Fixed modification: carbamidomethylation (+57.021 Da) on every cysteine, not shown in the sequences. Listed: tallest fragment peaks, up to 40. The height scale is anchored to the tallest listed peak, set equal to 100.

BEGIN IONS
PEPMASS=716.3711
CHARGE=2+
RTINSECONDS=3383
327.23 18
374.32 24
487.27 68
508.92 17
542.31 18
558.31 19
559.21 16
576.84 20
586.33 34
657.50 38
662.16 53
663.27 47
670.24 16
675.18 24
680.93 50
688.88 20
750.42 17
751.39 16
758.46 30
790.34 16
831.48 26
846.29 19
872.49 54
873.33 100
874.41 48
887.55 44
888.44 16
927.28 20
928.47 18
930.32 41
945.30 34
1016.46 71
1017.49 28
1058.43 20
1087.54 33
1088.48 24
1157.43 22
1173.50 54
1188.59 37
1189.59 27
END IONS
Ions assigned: y3 374.32; y4 487.27; y5 586.33; y6 657.50; y7 758.46; y8 887.55; y9 1016.46; y9 2+ 508.92; y10 1087.54; y11 1188.59; b8 846.29; b9 945.30; b10 1058.43; b11 1157.43; b9-H2O 927.28; y8 isotope 888.44; y9 isotope 1017.49; y10 isotope 1088.48; y11 isotope 1189.59
Likeliest peptide: DQTAEETAVLVQK (prob. 99%)
Modifications: none
Formula: C60H102N16O24
Monoisotopic mass: 1430.7253 Da
Error: +1.6 ppm
Explained intensity: 47%
Bonds covered: 10 of 12
From protein: Sorbitol dehydrogenase (Sord1, Q960H1)
Organism: Drosophila melanogaster

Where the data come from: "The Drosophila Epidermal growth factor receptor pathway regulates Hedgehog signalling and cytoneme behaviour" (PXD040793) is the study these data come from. Sample organism: Drosophila melanogaster. Conditions of this sample: material: whole larvae; genotype: act-Gal4, Gal80ts > UAS-RFP; treatment: RFP-Trap pull-down of RFP alone (control); time: 18 h transgene expression; extract: RFP-Trap immunoprecipitate. The peptides come from proteins digested with trypsin. Acquisition: CID on LTQ Orbitrap Velos. Low-resolution MS/MS; allow 0.5 m/z on fragment masses.